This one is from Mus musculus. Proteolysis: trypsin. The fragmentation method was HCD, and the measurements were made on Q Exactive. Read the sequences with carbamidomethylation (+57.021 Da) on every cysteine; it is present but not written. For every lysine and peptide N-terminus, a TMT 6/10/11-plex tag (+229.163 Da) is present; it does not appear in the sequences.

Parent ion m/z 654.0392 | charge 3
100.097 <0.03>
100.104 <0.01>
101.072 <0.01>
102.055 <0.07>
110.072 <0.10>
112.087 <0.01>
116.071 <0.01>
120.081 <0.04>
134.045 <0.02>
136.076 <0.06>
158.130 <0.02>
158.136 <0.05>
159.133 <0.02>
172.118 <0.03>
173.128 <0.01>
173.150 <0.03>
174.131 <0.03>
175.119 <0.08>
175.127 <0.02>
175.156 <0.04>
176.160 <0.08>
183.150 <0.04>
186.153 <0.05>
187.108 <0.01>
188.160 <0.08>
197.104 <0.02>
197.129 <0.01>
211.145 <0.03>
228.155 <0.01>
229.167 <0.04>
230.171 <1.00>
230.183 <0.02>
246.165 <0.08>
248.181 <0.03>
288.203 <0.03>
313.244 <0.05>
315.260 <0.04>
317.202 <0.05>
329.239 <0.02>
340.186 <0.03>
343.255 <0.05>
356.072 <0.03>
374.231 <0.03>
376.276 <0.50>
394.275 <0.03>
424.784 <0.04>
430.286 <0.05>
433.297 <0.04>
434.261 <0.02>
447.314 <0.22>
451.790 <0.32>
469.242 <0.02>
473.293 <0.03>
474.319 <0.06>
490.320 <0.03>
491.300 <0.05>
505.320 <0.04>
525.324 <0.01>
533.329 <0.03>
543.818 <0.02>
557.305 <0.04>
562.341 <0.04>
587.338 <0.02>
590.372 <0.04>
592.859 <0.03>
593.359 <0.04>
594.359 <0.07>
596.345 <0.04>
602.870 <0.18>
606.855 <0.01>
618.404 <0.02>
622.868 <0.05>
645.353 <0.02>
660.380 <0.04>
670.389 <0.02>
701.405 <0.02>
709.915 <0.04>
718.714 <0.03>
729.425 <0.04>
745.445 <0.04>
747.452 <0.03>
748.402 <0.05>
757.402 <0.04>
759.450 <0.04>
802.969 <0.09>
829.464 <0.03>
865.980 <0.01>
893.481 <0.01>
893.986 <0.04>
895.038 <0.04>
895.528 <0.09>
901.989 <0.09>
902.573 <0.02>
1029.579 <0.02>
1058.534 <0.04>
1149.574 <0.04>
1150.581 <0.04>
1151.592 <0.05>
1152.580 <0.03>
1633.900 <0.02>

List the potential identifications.
SLKDFYGEDAK - secure, 99%

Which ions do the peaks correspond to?
y1 +K = 376.276, y2 +A = 447.314, y3 +D = 562.341, y5 +GE = 748.402, y7 +FY = 1058.534, b1 +S = 317.202, b2 +L = 430.286, b3²⁺ +K = 394.275, b4 +D = 902.573, b4²⁺ = 451.790, b5²⁺ +F = 525.324, b6²⁺ +Y = 606.855, b9²⁺ +GED = 757.402, immonium E = 102.055, immonium F = 120.081, immonium Y = 136.076, tag ion = 230.171

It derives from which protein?
Aldehyde dehydrogenase, dimeric NADP-preferring (Aldh3a1, P47739), residues 267 to 277.